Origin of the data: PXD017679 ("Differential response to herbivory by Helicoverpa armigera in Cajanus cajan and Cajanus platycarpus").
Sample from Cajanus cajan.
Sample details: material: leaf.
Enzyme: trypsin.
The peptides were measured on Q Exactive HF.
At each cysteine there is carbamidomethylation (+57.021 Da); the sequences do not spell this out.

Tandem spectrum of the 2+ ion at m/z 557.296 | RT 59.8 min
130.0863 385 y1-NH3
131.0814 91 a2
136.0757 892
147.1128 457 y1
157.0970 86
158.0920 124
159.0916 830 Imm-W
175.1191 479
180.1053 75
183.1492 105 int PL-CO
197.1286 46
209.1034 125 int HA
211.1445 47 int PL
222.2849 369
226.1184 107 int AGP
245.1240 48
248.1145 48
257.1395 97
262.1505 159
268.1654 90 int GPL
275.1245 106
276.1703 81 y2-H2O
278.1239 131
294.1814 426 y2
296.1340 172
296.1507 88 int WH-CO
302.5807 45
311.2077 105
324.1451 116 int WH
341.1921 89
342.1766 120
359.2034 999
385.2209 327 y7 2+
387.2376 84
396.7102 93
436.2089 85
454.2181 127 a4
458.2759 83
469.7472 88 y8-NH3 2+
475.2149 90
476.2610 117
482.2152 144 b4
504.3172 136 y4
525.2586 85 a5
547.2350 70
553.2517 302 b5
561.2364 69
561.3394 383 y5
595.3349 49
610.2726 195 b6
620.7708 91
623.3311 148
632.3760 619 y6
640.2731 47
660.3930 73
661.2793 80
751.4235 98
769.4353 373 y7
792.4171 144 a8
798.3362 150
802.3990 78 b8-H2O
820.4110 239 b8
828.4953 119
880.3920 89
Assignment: GTWHAGPLFK (0.99)
Molecular formula: C54H76N14O12 | Calculated mass: 1112.5767 Da | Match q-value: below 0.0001 | Protein's organism: Cajanus cajan | Measured neutral mass: 1112.577 Da | Order not fixed by the main ion series: G1-W3, P7-L8